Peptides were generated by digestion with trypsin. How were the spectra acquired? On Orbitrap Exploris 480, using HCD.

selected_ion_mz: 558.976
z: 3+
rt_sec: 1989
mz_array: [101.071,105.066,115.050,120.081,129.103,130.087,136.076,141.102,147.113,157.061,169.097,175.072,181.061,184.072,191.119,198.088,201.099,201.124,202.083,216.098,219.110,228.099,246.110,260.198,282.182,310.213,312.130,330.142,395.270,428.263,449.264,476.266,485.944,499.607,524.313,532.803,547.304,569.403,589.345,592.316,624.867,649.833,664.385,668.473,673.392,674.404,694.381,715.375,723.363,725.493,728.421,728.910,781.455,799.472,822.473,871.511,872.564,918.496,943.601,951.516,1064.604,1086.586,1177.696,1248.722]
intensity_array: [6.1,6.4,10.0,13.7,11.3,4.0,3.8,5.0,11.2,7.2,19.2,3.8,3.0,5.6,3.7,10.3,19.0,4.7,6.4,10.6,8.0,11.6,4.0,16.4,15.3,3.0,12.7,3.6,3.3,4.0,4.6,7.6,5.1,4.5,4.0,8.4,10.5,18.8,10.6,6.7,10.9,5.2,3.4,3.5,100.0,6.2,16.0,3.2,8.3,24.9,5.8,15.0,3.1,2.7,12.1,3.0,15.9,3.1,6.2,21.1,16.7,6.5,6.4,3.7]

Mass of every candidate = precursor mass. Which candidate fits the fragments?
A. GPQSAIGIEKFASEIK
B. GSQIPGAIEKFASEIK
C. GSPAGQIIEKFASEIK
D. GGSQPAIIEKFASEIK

Option D. How many b and y ions does each candidate match? 9 for A, 9 for B, 11 for C and 17 for D.

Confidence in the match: firm
Fragment ions: 673.39 (y12++) | 951.52 (y8) | 169.10 (internal PA) | 1064.60 (y9) | 260.20 (y2) | 694.38 (y6) | 282.18 (internal PAI) | 728.91 (y13-NH3++) | 120.08 (imm. F) | 312.13 (b4-H2O) | 822.47 (y7) | 129.10 (y1-H2O) | 147.11 (y1) | 624.87 (y11++) | 589.35 (y10++) | 216.10 (internal SQ) | 547.30 (y5) | 198.09 (internal SQ-H2O) | 115.05 (b2) | 532.80 (y9++) | 476.27 (y4) | 202.08 (b3) | 1177.70 (y10) | 101.07 (imm. Q) | 728.42 (y13-H2O++) | 184.07 (b3-H2O) | 141.10 (internal PA-CO) | 524.31 (internal PAIIE) | 130.09 (y1-NH3) | 1248.72 (y11) | 330.14 (b4) | 664.39 (y12-H2O++)
Likely also present: SSAFGVPIVLK, charge 2, m/z 559.34; its peaks: 175.07 (b2) | 246.11 (b3) | 569.40 (y5) | 668.47 (y6) | 725.49 (y7) | 872.56 (y8) | 943.60 (y9)